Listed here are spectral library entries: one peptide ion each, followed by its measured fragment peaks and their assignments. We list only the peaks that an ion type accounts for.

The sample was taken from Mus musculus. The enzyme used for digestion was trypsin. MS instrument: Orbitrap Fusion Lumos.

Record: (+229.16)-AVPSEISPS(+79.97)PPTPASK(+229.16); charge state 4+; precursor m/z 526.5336
102.055 14 Imm-E
230.170 35 tag ion
296.160 9 internal PPT
301.207 23 b1
316.202 30 y4++
372.281 11 a2
376.275 47 y1
400.276 86 b2
463.308 76 y2
463.779 23 y7++
498.289 6 y8-H3PO4++
534.344 41 y3
566.350 18 b4-H2O
584.360 19 b4
613.387 10 y4-H2O
631.397 77 y4
685.408 17 a5
695.392 6 b5-H2O
713.403 100 b5
732.444 12 y5
826.487 20 b6
829.497 22 y6
913.518 23 b7
Chance of being right: 99%

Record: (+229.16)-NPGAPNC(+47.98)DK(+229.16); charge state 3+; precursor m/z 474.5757
184.108 4 internal PN-CO
212.103 10 internal PN
230.170 58 tag ion
316.218 7 a1
344.213 65 b1
359.249 3 y1-NH3
363.097 3 internal PNC(+47.98)
376.276 100 y1
418.686 5 y5-NH3++
427.200 3 y5++
441.266 4 b2
470.292 5 a3
478.124 12 internal PNC(+47.98)D
481.261 2 b3-NH3
491.302 70 y2
498.287 72 b3
541.329 40 a4
569.324 56 b4
642.297 5 y3
739.312 4 y4-NH3
756.340 2 y4
Chance of being right: 90%

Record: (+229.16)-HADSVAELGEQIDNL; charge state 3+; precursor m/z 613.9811
101.071 9 Imm-Q
102.055 12 Imm-E
132.102 6 y1
159.076 5 internal AD-CO
171.113 5 internal VA
187.071 18 internal AD
201.087 13 internal AE
229.118 14 y2-NH3
230.077 9 internal DN
230.170 10 tag ion
240.098 11 internal EQ-H2O
246.145 11 y2
258.108 9 internal EQ
277.150 16 b3++
297.119 6 internal GEQ-H2O
300.155 11 internal VAE
311.661 24 b4-H2O++
314.171 6 internal AEL
315.130 22 internal GEQ
320.666 37 b4++
344.145 9 y3-NH3
357.177 6 internal QID
361.195 29 b5-H2O++
367.229 13 b1
370.200 36 b5++
405.719 55 b6++
428.214 13 internal LGEQ
438.266 7 b2
456.243 13 y4-H2O
461.235 5 b7-H2O++
470.240 100 b7++
526.782 18 b8++
553.293 31 b3
555.293 23 b9++
619.814 10 b10++
622.314 20 b4-H2O
640.325 54 b4
711.398 15 a5
721.383 10 b5-H2O
739.393 54 b5
810.430 49 b6
911.477 10 a7
939.472 97 b7
1052.557 20 b8
1109.578 14 b9
1238.619 11 b10
Chance of being right: 99%